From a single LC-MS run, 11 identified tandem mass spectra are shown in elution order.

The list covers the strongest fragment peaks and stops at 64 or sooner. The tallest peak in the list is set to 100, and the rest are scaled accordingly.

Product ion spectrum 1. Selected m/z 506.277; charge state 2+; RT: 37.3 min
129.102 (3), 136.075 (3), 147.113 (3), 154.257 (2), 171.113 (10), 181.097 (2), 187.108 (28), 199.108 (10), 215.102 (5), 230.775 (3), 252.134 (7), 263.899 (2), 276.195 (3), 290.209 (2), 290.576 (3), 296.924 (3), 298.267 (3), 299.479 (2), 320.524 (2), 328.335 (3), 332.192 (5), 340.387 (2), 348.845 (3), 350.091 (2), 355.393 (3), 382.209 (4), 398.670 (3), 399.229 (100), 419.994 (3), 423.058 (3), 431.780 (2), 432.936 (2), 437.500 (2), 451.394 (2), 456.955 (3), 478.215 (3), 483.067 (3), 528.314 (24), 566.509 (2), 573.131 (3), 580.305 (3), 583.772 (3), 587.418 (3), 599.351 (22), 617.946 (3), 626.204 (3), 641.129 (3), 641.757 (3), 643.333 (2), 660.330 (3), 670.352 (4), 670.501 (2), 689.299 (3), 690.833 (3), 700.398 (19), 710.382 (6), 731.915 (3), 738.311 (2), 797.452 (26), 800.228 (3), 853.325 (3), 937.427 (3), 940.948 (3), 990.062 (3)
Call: DVPTAPVNAK
How sure: almost certain, 99%
Chemical formula: C44H74N12O15 | Protein match: peptidylprolyl isomerase (CHLRE_07g315700v5, A0A2K3DIM9) | Taxon: Chlamydomonas reinhardtii
Identified fragments:
129.102 3 y1-18
136.075 3 unknown
147.113 3 y1
154.257 2 unknown
171.113 10 int. PT-28
181.097 2 int. PT-18
187.108 28 a2
199.108 10 int. PT
215.102 5 b2
230.775 3 unknown
252.134 7 unknown
263.899 2 unknown
276.195 3 unknown
290.209 2 unknown
290.576 3 unknown
296.924 3 unknown
298.267 3 unknown
299.479 2 unknown
320.524 2 unknown
328.335 3 unknown
332.192 5 y3
340.387 2 unknown
348.845 3 unknown
350.091 2 unknown
355.393 3 unknown
382.209 4 int. APVN
398.670 3 unknown
399.229 100 y8^2
419.994 3 unknown
423.058 3 unknown
431.780 2 unknown
432.936 2 unknown
437.500 2 unknown
451.394 2 unknown
456.955 3 unknown
478.215 3 unknown
483.067 3 unknown
528.314 24 y5
566.509 2 unknown
573.131 3 unknown
580.305 3 int. PTAPVN
583.772 3 unknown
587.418 3 unknown
599.351 22 y6
617.946 3 unknown
626.204 3 unknown
641.129 3 unknown
641.757 3 unknown
643.333 2 unknown
660.330 3 unknown
670.352 4 unknown
670.501 2 unknown
689.299 3 unknown
690.833 3 unknown
700.398 19 y7
710.382 6 unknown
731.915 3 unknown
738.311 2 unknown
797.452 26 y8
800.228 3 unknown
853.325 3 unknown
937.427 3 unknown
940.948 3 unknown
990.062 3 unknown

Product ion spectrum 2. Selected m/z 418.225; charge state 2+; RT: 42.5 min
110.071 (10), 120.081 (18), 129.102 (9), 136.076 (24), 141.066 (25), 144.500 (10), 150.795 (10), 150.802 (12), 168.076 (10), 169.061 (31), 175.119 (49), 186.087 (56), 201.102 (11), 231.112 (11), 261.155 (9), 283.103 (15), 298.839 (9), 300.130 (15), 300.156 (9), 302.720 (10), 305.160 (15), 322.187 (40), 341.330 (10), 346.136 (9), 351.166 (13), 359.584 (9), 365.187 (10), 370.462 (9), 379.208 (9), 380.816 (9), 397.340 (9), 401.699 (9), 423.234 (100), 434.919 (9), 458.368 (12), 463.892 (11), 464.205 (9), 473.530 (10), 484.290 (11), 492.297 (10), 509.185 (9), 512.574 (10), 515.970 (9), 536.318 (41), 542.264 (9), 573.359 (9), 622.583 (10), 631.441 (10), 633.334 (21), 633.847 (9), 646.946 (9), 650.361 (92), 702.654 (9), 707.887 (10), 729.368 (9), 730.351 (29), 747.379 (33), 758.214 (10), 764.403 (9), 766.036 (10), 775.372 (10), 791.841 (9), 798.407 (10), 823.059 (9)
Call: ANNLTFR
How sure: almost certain, 99%
Chemical formula: C36H58N12O11 | Protein match: 1-deoxy-D-xylulose-5-phosphate reductoisomerase (CHLRE_12g546050v5, A0A2K3D6J2) | Taxon: Chlamydomonas reinhardtii
Identified fragments:
110.071 10 unknown
120.081 18 imm(F)
129.102 9 unknown
136.076 24 unknown
141.066 25 unknown
144.500 10 unknown
150.795 10 unknown
150.802 12 unknown
168.076 10 b2-18
169.061 31 b2-17
175.119 49 y1
186.087 56 b2
201.102 11 unknown
231.112 11 unknown
261.155 9 unknown
283.103 15 b3-17
298.839 9 unknown
300.130 15 b3
300.156 9 unknown
302.720 10 unknown
305.160 15 y2-17
322.187 40 y2
341.330 10 unknown
346.136 9 unknown
351.166 13 unknown
359.584 9 unknown
365.187 10 unknown
370.462 9 unknown
379.208 9 unknown
380.816 9 unknown
397.340 9 unknown
401.699 9 unknown
423.234 100 y3
434.919 9 unknown
458.368 12 unknown
463.892 11 unknown
464.205 9 unknown
473.530 10 unknown
484.290 11 unknown
492.297 10 unknown
509.185 9 unknown
512.574 10 unknown
515.970 9 unknown
536.318 41 y4
542.264 9 unknown
573.359 9 unknown
622.583 10 unknown
631.441 10 unknown
633.334 21 y5-17
633.847 9 unknown
646.946 9 unknown
650.361 92 y5
702.654 9 unknown
707.887 10 unknown
729.368 9 unknown
730.351 29 unknown
747.379 33 y6-17
758.214 10 unknown
764.403 9 y6
766.036 10 unknown
775.372 10 unknown
791.841 9 unknown
798.407 10 unknown
823.059 9 unknown

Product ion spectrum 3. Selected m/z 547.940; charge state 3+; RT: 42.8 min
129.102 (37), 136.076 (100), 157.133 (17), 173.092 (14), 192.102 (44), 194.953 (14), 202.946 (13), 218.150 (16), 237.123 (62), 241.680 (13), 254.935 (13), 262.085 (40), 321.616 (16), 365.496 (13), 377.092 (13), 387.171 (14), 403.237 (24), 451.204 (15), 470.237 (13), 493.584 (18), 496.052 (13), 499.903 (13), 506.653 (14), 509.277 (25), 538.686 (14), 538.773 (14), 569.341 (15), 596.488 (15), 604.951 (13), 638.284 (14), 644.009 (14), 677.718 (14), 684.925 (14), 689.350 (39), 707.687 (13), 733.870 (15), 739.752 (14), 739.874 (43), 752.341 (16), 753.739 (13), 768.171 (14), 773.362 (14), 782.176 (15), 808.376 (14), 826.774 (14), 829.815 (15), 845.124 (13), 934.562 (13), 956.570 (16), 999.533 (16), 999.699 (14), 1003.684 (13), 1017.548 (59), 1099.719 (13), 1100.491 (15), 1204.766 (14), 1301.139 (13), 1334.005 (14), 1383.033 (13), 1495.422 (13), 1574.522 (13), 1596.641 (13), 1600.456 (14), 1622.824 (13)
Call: YTGGM[Oxidation]VPDVHHTIAK
How sure: highly likely, 90%
Chemical formula: C72H112N20O22S | Protein match: Uncharacterized protein (CHLRE_17g699600v5, A8IQL7) | Taxon: Chlamydomonas reinhardtii
Identified fragments:
129.102 37 y1-18
136.076 100 imm(Y)
157.133 17 unknown
173.092 14 unknown
192.102 44 unknown
194.953 14 unknown
202.946 13 unknown
218.150 16 y2
237.123 62 a2
241.680 13 unknown
254.935 13 unknown
262.085 40 int. GGM[Oxidation]
321.616 16 unknown
365.496 13 unknown
377.092 13 unknown
387.171 14 unknown
403.237 24 y7^2
451.204 15 unknown
470.237 13 unknown
493.584 18 y14^3
496.052 13 unknown
499.903 13 unknown
506.653 14 unknown
509.277 25 y9^2
538.686 14 unknown
538.773 14 unknown
569.341 15 y5
596.488 15 unknown
604.951 13 unknown
638.284 14 unknown
644.009 14 unknown
677.718 14 unknown
684.925 14 unknown
689.350 39 y13^2
707.687 13 unknown
733.870 15 unknown
739.752 14 unknown
739.874 43 y14^2
752.341 16 unknown
753.739 13 unknown
768.171 14 unknown
773.362 14 unknown
782.176 15 unknown
808.376 14 unknown
826.774 14 unknown
829.815 15 unknown
845.124 13 unknown
934.562 13 unknown
956.570 16 unknown
999.533 16 y9-18
999.699 14 unknown
1003.684 13 unknown
1017.548 59 y9
1099.719 13 unknown
1100.491 15 unknown
1204.766 14 unknown
1301.139 13 unknown
1334.005 14 unknown
1383.033 13 unknown
1495.422 13 unknown
1574.522 13 unknown
1596.641 13 unknown
1600.456 14 unknown
1622.824 13 unknown

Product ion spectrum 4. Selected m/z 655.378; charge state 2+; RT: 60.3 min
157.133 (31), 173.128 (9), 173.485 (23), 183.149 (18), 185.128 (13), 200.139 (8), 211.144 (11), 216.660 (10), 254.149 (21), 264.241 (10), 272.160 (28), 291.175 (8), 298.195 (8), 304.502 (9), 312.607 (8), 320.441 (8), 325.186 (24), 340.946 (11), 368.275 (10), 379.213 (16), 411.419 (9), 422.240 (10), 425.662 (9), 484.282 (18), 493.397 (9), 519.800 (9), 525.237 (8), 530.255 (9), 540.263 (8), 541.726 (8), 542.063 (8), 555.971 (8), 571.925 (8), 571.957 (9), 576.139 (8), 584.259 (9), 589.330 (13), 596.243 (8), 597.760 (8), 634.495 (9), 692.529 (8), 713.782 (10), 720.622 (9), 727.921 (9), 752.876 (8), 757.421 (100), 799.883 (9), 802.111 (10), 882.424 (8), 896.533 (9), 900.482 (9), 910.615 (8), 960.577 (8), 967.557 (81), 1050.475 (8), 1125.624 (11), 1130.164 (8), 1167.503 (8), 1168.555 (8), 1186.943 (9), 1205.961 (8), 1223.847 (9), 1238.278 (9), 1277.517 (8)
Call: LASAPLPAGGQLSK
How sure: highly likely, 90%
Chemical formula: C58H100N16O18 | Protein match: Pherophorin domain-containing protein (CHLRE_11g468800v5, A0A2K3D874) | Taxon: Chlamydomonas reinhardtii
Identified fragments:
157.133 31 a2
173.128 9 unknown
173.485 23 unknown
183.149 18 int. PL-28
185.128 13 b2
200.139 8 unknown
211.144 11 int. PL
216.660 10 unknown
254.149 21 b3-18
264.241 10 unknown
272.160 28 b3
291.175 8 unknown
298.195 8 unknown
304.502 9 unknown
312.607 8 unknown
320.441 8 unknown
325.186 24 b4-18
340.946 11 unknown
368.275 10 unknown
379.213 16 y8^2
411.419 9 unknown
422.240 10 b5-18
425.662 9 unknown
484.282 18 y10^2
493.397 9 unknown
519.800 9 y11^2
525.237 8 unknown
530.255 9 unknown
540.263 8 unknown
541.726 8 unknown
542.063 8 unknown
555.971 8 unknown
571.925 8 unknown
571.957 9 unknown
576.139 8 unknown
584.259 9 unknown
589.330 13 y6
596.243 8 unknown
597.760 8 unknown
634.495 9 unknown
692.529 8 unknown
713.782 10 unknown
720.622 9 unknown
727.921 9 unknown
752.876 8 unknown
757.421 100 y8
799.883 9 unknown
802.111 10 unknown
882.424 8 unknown
896.533 9 unknown
900.482 9 unknown
910.615 8 unknown
960.577 8 unknown
967.557 81 y10
1050.475 8 unknown
1125.624 11 y12
1130.164 8 unknown
1167.503 8 unknown
1168.555 8 unknown
1186.943 9 unknown
1205.961 8 unknown
1223.847 9 unknown
1238.278 9 unknown
1277.517 8 unknown

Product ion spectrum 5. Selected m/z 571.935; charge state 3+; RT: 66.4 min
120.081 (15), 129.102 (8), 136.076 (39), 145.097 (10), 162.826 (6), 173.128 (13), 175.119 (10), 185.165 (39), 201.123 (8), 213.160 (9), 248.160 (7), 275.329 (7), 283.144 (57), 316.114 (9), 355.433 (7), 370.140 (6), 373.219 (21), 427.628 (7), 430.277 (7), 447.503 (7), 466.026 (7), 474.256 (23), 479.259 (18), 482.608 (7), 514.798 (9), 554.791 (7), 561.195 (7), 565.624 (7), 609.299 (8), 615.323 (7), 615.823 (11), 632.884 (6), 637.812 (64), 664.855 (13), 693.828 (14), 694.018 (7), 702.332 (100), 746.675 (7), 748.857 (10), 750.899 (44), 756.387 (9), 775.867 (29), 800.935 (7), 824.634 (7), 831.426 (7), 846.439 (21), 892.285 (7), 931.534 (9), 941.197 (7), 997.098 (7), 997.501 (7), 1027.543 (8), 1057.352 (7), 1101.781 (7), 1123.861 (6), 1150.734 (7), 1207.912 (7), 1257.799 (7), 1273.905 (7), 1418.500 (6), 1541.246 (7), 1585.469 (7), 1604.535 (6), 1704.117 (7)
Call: YFEGEMPDEATIRR
How sure: almost certain, 99%
Chemical formula: C74H112N20O25S | Protein match: Elongation factor G, chloroplastic (CHLRE_02g076250v5, A0A2K3E076) | Taxon: Chlamydomonas reinhardtii
Identified fragments:
120.081 15 imm(F)
129.102 8 unknown
136.076 39 imm(Y)
145.097 10 unknown
162.826 6 unknown
173.128 13 unknown
175.119 10 y1
185.165 39 unknown
201.123 8 unknown
213.160 9 unknown
248.160 7 unknown
275.329 7 unknown
283.144 57 a2
316.114 9 int. EGE
355.433 7 unknown
370.140 6 unknown
373.219 21 y6^2
427.628 7 unknown
430.277 7 unknown
447.503 7 unknown
466.026 7 unknown
474.256 23 unknown
479.259 18 y8^2
482.608 7 unknown
514.798 9 unknown
554.791 7 unknown
561.195 7 unknown
565.624 7 unknown
609.299 8 y10^2
615.323 7 unknown
615.823 11 unknown
632.884 6 unknown
637.812 64 y11^2
664.855 13 unknown
693.828 14 unknown
694.018 7 unknown
702.332 100 y12^2
746.675 7 unknown
748.857 10 unknown
750.899 44 unknown
756.387 9 unknown
775.867 29 y13^2
800.935 7 unknown
824.634 7 unknown
831.426 7 unknown
846.439 21 unknown
892.285 7 unknown
931.534 9 unknown
941.197 7 unknown
997.098 7 unknown
997.501 7 unknown
1027.543 8 unknown
1057.352 7 unknown
1101.781 7 unknown
1123.861 6 unknown
1150.734 7 unknown
1207.912 7 unknown
1257.799 7 unknown
1273.905 7 unknown
1418.500 6 unknown
1541.246 7 unknown
1585.469 7 unknown
1604.535 6 unknown
1704.117 7 unknown

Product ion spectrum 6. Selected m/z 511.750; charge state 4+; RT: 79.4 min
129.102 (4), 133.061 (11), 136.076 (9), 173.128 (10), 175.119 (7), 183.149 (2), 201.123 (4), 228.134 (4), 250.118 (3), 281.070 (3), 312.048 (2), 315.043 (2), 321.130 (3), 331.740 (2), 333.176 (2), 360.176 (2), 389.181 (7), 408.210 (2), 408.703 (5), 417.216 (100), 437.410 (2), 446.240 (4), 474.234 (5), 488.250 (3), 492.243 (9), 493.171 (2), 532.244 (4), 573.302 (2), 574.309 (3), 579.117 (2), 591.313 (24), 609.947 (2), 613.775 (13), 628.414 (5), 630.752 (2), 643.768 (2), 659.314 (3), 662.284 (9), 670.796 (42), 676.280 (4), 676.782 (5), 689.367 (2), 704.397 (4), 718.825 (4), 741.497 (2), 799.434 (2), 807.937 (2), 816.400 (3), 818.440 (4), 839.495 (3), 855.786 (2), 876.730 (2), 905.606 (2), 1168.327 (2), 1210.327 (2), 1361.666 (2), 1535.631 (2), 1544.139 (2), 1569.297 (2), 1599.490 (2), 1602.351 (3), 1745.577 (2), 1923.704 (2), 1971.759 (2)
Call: KTFDVINYDDPREFER
How sure: highly likely, 90%
Chemical formula: C91H134N24O30
Identified fragments:
129.102 4 unknown
133.061 11 unknown
136.076 9 imm(Y)
173.128 10 unknown
175.119 7 y1
183.149 2 unknown
201.123 4 unknown
228.134 4 int. IN
250.118 3 unknown
281.070 3 unknown
312.048 2 unknown
315.043 2 unknown
321.130 3 unknown
331.740 2 unknown
333.176 2 unknown
360.176 2 y5-17^2
389.181 7 unknown
408.210 2 y6-18^2
408.703 5 y6-17^2
417.216 100 y6^2
437.410 2 unknown
446.240 4 unknown
474.234 5 b4-18
488.250 3 unknown
492.243 9 b4
493.171 2 unknown
532.244 4 y8^2
573.302 2 b5-18
574.309 3 unknown
579.117 2 unknown
591.313 24 b5
609.947 2 unknown
613.775 13 y9^2
628.414 5 unknown
630.752 2 unknown
643.768 2 unknown
659.314 3 int. PREFE
662.284 9 y10-17^2
670.796 42 y10^2
676.280 4 unknown
676.782 5 unknown
689.367 2 unknown
704.397 4 b6
718.825 4 y11-17^2
741.497 2 unknown
799.434 2 unknown
807.937 2 unknown
816.400 3 y6-17
818.440 4 b7
839.495 3 unknown
855.786 2 unknown
876.730 2 unknown
905.606 2 unknown
1168.327 2 unknown
1210.327 2 unknown
1361.666 2 unknown
1535.631 2 unknown
1544.139 2 unknown
1569.297 2 unknown
1599.490 2 unknown
1602.351 3 unknown
1745.577 2 unknown
1923.704 2 unknown
1971.759 2 unknown

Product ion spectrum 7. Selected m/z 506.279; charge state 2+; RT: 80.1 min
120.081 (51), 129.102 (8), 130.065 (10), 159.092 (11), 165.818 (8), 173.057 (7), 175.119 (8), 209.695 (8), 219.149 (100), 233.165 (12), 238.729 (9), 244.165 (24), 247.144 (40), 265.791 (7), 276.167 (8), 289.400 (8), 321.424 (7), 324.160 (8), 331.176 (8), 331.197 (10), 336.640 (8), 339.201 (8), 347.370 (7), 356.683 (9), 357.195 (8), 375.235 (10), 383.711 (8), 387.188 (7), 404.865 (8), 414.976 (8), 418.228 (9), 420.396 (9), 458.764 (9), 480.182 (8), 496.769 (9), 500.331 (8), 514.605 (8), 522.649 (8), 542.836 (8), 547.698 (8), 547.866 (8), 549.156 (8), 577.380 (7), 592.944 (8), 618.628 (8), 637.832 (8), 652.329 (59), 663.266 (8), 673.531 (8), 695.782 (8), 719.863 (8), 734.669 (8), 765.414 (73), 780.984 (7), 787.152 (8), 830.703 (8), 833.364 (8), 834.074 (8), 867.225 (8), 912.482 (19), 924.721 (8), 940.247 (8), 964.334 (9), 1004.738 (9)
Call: VFLFSSSPK
How sure: almost certain, 99%
Chemical formula: C49H74N10O13 | Protein match: Uncharacterized protein (CHLRE_06g278221v5, A0A2K3DP79) | Taxon: Chlamydomonas reinhardtii
Identified fragments:
120.081 51 imm(F)
129.102 8 y1-18
130.065 10 unknown
159.092 11 unknown
165.818 8 unknown
173.057 7 unknown
175.119 8 unknown
209.695 8 unknown
219.149 100 a2
233.165 12 unknown
238.729 9 unknown
244.165 24 y2
247.144 40 b2
265.791 7 unknown
276.167 8 unknown
289.400 8 unknown
321.424 7 unknown
324.160 8 unknown
331.176 8 unknown
331.197 10 y3
336.640 8 unknown
339.201 8 unknown
347.370 7 unknown
356.683 9 unknown
357.195 8 unknown
375.235 10 unknown
383.711 8 unknown
387.188 7 unknown
404.865 8 unknown
414.976 8 unknown
418.228 9 y4
420.396 9 unknown
458.764 9 unknown
480.182 8 unknown
496.769 9 unknown
500.331 8 unknown
514.605 8 unknown
522.649 8 unknown
542.836 8 unknown
547.698 8 unknown
547.866 8 unknown
549.156 8 unknown
577.380 7 unknown
592.944 8 unknown
618.628 8 unknown
637.832 8 unknown
652.329 59 y6
663.266 8 unknown
673.531 8 unknown
695.782 8 unknown
719.863 8 unknown
734.669 8 unknown
765.414 73 y7
780.984 7 unknown
787.152 8 unknown
830.703 8 unknown
833.364 8 unknown
834.074 8 unknown
867.225 8 unknown
912.482 19 y8
924.721 8 unknown
940.247 8 unknown
964.334 9 unknown
1004.738 9 unknown

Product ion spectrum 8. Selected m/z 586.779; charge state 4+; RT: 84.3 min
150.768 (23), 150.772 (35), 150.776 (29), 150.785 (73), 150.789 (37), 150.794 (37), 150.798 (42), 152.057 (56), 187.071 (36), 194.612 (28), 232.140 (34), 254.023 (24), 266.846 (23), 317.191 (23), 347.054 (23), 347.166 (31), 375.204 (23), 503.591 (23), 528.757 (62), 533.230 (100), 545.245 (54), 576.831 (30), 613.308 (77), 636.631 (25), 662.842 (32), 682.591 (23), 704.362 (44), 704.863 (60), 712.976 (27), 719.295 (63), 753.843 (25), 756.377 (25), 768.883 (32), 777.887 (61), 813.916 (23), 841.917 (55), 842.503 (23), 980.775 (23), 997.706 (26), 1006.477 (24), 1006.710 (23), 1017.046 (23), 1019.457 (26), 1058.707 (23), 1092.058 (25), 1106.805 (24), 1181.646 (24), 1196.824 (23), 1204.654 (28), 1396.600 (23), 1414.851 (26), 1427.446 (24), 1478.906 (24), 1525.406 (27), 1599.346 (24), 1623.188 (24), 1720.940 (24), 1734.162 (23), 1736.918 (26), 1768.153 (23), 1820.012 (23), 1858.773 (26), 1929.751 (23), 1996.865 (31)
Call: RSWDYPLHLGVTEAGEGEDGR
How sure: highly likely, 90%
Chemical formula: C101H150N30O35
Identified fragments:
150.768 23 unknown
150.772 35 unknown
150.776 29 unknown
150.785 73 unknown
150.789 37 unknown
150.794 37 unknown
150.798 42 unknown
152.057 56 unknown
187.071 36 unknown
194.612 28 unknown
232.140 34 y2
254.023 24 unknown
266.846 23 unknown
317.191 23 unknown
347.054 23 unknown
347.166 31 y3
375.204 23 unknown
503.591 23 unknown
528.757 62 unknown
533.230 100 y5
545.245 54 b4
576.831 30 unknown
613.308 77 b10^2
636.631 25 unknown
662.842 32 b11^2
682.591 23 unknown
704.362 44 b12-18^2
704.863 60 b12-18^2 iso1
712.976 27 unknown
719.295 63 y7
753.843 25 unknown
756.377 25 unknown
768.883 32 b13-18^2
777.887 61 b13^2
813.916 23 unknown
841.917 55 b15^2
842.503 23 unknown
980.775 23 unknown
997.706 26 unknown
1006.477 24 unknown
1006.710 23 unknown
1017.046 23 unknown
1019.457 26 unknown
1058.707 23 unknown
1092.058 25 unknown
1106.805 24 unknown
1181.646 24 unknown
1196.824 23 unknown
1204.654 28 unknown
1396.600 23 unknown
1414.851 26 unknown
1427.446 24 unknown
1478.906 24 unknown
1525.406 27 unknown
1599.346 24 unknown
1623.188 24 unknown
1720.940 24 unknown
1734.162 23 unknown
1736.918 26 unknown
1768.153 23 unknown
1820.012 23 unknown
1858.773 26 unknown
1929.751 23 unknown
1996.865 31 unknown

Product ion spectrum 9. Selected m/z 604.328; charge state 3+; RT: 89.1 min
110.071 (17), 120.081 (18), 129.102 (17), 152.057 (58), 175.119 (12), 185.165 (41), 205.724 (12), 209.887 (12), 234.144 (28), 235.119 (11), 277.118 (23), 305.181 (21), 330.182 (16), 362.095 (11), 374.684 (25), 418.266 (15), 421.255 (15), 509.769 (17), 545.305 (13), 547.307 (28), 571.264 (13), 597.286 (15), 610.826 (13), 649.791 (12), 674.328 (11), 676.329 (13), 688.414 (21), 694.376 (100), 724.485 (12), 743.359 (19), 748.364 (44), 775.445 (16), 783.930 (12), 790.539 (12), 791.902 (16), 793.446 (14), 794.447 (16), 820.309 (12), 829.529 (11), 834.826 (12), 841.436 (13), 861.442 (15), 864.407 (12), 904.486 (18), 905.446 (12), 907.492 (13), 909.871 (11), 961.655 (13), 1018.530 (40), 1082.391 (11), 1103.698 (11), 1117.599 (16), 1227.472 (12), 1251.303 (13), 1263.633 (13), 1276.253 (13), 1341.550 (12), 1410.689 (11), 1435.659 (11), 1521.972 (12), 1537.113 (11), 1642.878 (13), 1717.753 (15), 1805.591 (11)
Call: IVAHPGLSENVFEIASK
How sure: almost certain, 99%
Chemical formula: C82H131N21O25 | Protein match: Uncharacterized protein (CHLRE_04g213250v5, A0A2K3DTW7) | Taxon: Chlamydomonas reinhardtii
Identified fragments:
110.071 17 imm(H)
120.081 18 imm(F)
129.102 17 y1-18
152.057 58 unknown
175.119 12 unknown
185.165 41 a2
205.724 12 unknown
209.887 12 unknown
234.144 28 y2
235.119 11 unknown
277.118 23 unknown
305.181 21 y3
330.182 16 unknown
362.095 11 unknown
374.684 25 unknown
418.266 15 y4
421.255 15 b4
509.769 17 b10^2
545.305 13 unknown
547.307 28 y5
571.264 13 unknown
597.286 15 unknown
610.826 13 unknown
649.791 12 unknown
674.328 11 unknown
676.329 13 unknown
688.414 21 b7
694.376 100 y6
724.485 12 unknown
743.359 19 unknown
748.364 44 unknown
775.445 16 b8
783.930 12 unknown
790.539 12 unknown
791.902 16 unknown
793.446 14 y7
794.447 16 unknown
820.309 12 unknown
829.529 11 unknown
834.826 12 unknown
841.436 13 unknown
861.442 15 unknown
864.407 12 unknown
904.486 18 b9
905.446 12 unknown
907.492 13 y8
909.871 11 unknown
961.655 13 unknown
1018.530 40 b10
1082.391 11 unknown
1103.698 11 unknown
1117.599 16 b11
1227.472 12 unknown
1251.303 13 unknown
1263.633 13 unknown
1276.253 13 unknown
1341.550 12 unknown
1410.689 11 unknown
1435.659 11 unknown
1521.972 12 unknown
1537.113 11 unknown
1642.878 13 unknown
1717.753 15 unknown
1805.591 11 unknown

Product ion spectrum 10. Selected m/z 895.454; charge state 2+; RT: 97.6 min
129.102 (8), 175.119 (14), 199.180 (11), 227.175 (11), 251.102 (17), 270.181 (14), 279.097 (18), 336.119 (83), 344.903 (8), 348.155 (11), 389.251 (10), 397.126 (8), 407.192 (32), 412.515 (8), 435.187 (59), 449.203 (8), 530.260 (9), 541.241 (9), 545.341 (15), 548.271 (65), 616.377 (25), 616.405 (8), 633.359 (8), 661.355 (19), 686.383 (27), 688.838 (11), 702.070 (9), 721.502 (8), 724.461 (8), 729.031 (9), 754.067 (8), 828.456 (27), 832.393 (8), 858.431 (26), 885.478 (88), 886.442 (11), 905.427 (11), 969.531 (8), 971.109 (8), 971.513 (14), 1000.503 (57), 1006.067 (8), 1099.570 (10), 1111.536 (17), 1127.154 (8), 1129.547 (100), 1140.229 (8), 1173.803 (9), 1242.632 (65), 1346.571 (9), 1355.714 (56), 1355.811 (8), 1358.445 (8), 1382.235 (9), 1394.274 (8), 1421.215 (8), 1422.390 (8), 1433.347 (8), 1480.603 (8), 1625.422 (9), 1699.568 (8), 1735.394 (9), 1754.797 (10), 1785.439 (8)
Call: DYGVLIEDGPDAGVTLR
How sure: almost certain, 99%
Chemical formula: C78H124N20O28 | Protein match: Peroxiredoxin (CHLRE_02g114600v5, A8I2V3) | Taxon: Chlamydomonas reinhardtii
Identified fragments:
129.102 8 unknown
175.119 14 y1
199.180 11 int. LI-28
227.175 11 int. LI
251.102 17 a2
270.181 14 int. GVL
279.097 18 b2
336.119 83 b3
344.903 8 unknown
348.155 11 unknown
389.251 10 y3
397.126 8 unknown
407.192 32 a4
412.515 8 unknown
435.187 59 b4
449.203 8 unknown
530.260 9 b5-18
541.241 9 unknown
545.341 15 y5
548.271 65 b5
616.377 25 y6
616.405 8 unknown
633.359 8 a6
661.355 19 b6
686.383 27 unknown
688.838 11 unknown
702.070 9 unknown
721.502 8 unknown
724.461 8 unknown
729.031 9 unknown
754.067 8 unknown
828.456 27 y8
832.393 8 unknown
858.431 26 unknown
885.478 88 y9
886.442 11 prec-18^2
905.427 11 b8
969.531 8 unknown
971.109 8 unknown
971.513 14 unknown
1000.503 57 y10
1006.067 8 unknown
1099.570 10 unknown
1111.536 17 y11-18
1127.154 8 unknown
1129.547 100 y11
1140.229 8 unknown
1173.803 9 unknown
1242.632 65 y12
1346.571 9 unknown
1355.714 56 y13
1355.811 8 unknown
1358.445 8 unknown
1382.235 9 unknown
1394.274 8 unknown
1421.215 8 unknown
1422.390 8 unknown
1433.347 8 unknown
1480.603 8 unknown
1625.422 9 unknown
1699.568 8 unknown
1735.394 9 unknown
1754.797 10 unknown
1785.439 8 unknown

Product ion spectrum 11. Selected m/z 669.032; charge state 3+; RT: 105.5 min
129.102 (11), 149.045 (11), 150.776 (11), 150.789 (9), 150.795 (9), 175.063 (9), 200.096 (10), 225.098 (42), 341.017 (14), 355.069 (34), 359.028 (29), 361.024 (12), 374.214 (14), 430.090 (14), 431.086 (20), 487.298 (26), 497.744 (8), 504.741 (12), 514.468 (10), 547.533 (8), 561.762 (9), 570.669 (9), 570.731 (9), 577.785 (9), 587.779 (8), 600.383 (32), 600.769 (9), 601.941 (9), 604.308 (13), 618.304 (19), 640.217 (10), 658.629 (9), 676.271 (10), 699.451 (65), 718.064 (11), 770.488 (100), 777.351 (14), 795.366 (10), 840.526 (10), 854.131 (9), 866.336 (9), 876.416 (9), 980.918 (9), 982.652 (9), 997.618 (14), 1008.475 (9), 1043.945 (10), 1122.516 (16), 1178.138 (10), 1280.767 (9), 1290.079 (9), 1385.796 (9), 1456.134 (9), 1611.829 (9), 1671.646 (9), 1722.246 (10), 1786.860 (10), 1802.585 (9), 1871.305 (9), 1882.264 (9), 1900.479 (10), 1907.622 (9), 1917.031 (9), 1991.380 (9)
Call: SHPDTLGSVNNLAVLLQAR
How sure: almost certain, 99%
Chemical formula: C86H145N27O28 | Protein match: Uncharacterized protein (CHLRE_12g495250v5, A0A2K3D212) | Taxon: Chlamydomonas reinhardtii
Identified fragments:
129.102 11 unknown
149.045 11 unknown
150.776 11 unknown
150.789 9 unknown
150.795 9 unknown
175.063 9 unknown
200.096 10 unknown
225.098 42 b2
341.017 14 unknown
355.069 34 unknown
359.028 29 unknown
361.024 12 unknown
374.214 14 y3
430.090 14 unknown
431.086 20 unknown
487.298 26 y4
497.744 8 unknown
504.741 12 b10^2
514.468 10 unknown
547.533 8 unknown
561.762 9 b11^2
570.669 9 unknown
570.731 9 unknown
577.785 9 unknown
587.779 8 unknown
600.383 32 y5
600.769 9 unknown
601.941 9 unknown
604.308 13 unknown
618.304 19 b12^2
640.217 10 unknown
658.629 9 unknown
676.271 10 unknown
699.451 65 y6
718.064 11 unknown
770.488 100 y7
777.351 14 b8-18
795.366 10 b8
840.526 10 unknown
854.131 9 unknown
866.336 9 unknown
876.416 9 b9-18
980.918 9 unknown
982.652 9 unknown
997.618 14 y9
1008.475 9 b10
1043.945 10 unknown
1122.516 16 b11
1178.138 10 unknown
1280.767 9 unknown
1290.079 9 unknown
1385.796 9 unknown
1456.134 9 unknown
1611.829 9 unknown
1671.646 9 unknown
1722.246 10 unknown
1786.860 10 unknown
1802.585 9 unknown
1871.305 9 unknown
1882.264 9 unknown
1900.479 10 unknown
1907.622 9 unknown
1917.031 9 unknown
1991.380 9 unknown

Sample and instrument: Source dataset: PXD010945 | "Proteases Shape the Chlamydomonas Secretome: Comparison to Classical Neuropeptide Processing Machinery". The biological material was derived from Chlamydomonas reinhardtii. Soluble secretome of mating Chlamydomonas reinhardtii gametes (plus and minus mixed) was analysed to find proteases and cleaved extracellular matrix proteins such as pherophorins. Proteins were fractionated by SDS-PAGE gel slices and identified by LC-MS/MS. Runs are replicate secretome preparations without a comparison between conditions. Conditions of this sample: material: soluble secretome of mating gametes; extract: SDS-PAGE gel slice, tryptic digest. Protein cleavage by trypsin. Instrument of acquisition: Orbitrap Fusion.